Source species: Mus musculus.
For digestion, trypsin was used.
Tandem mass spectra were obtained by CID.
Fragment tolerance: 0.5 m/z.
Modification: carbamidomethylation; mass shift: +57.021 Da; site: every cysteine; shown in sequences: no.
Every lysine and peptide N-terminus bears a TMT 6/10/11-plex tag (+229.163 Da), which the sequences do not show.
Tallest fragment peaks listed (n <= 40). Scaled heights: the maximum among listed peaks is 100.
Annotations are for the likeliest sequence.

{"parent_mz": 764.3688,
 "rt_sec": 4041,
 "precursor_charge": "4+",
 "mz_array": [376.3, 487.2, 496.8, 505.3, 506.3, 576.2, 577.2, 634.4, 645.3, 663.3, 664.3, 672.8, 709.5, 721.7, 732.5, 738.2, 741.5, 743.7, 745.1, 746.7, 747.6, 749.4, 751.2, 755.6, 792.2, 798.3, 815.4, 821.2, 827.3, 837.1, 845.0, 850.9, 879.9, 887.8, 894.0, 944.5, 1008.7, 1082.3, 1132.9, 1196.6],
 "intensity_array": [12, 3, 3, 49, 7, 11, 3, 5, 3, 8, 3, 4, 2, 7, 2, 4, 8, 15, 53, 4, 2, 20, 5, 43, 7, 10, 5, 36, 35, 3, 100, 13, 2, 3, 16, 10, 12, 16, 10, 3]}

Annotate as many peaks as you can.
376.3	y1 +K
505.3	y2 +E
576.2	y3 +A
663.3	y4 +S
879.9	b14++
944.5	b15++ +E
1008.7	b16++ +Q
1082.3	b17++ +F
1196.6	b19++ +TQ
487.2	y2-H2O
645.3	y4-H2O
755.6	y18+++ or b18+++
1132.9	b18++ or y18++
506.3	y2 M+1
577.2	y3 M+1
664.3	y4 M+1

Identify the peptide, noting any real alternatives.
1. SQSEEQSEASSEHLEQFTQSAEK	0.99

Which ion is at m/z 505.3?
mz=505.3; ion=y2; description=the last 2 residues (EK), charge 1+

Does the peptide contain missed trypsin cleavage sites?
No missed sites.

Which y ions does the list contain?
y1, y2, y3 and y4.

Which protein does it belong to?
Soluble lamin-associated protein of 75 kDa (Fam169a, Q5XG69), residues 604 to 626.